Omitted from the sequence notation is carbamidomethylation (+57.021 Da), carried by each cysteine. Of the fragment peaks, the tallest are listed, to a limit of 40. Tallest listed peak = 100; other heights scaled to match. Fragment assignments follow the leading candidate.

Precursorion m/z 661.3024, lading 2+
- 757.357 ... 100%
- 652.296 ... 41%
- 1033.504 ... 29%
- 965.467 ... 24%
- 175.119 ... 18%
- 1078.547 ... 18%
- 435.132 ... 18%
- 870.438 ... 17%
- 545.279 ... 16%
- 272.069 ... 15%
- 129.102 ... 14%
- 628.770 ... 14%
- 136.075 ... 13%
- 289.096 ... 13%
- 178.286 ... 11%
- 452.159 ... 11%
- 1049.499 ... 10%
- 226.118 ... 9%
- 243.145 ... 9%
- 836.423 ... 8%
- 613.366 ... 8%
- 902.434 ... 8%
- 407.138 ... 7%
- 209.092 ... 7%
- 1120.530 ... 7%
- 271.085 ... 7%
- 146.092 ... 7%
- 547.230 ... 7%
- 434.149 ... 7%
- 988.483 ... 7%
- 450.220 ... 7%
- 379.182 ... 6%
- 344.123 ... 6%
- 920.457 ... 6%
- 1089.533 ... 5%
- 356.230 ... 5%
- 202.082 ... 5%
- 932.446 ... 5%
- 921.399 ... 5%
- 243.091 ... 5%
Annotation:
- 175.119: y1
- 545.279: y5
- 757.357: y7
- 379.182: y7^2
- 870.438: y8
- 1033.504: y9
- 289.096: b2
- 452.159: b3
- 271.085: b2-H2O
- 272.069: b2-NH3
- 434.149: b3-H2O
- 435.132: b3-NH3
- 547.230: b4-H2O
- 652.296: p-H2O^2
- 136.075: imm. Y
Best match: QCYLPDNAQGR
P(correct): 99%
Modified residues: only the fixed ones; Theoretical neutral mass: 1320.5881 Da; Mass error: +1.6 ppm; Matched intensity: 59%; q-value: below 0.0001; Neutral mass: 1320.590 Da

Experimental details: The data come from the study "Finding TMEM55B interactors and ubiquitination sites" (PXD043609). organism=Homo sapiens. Sample conditions: strain: U2OS; material: cells; genotype: overexpression of TMEM55B-GFP; extract: GFP immunoprecipitation, gel bands. Proteolysis was carried out with trypsin. The peptide ions were fragmented by HCD; the mass spectrometer was Orbitrap Fusion Lumos.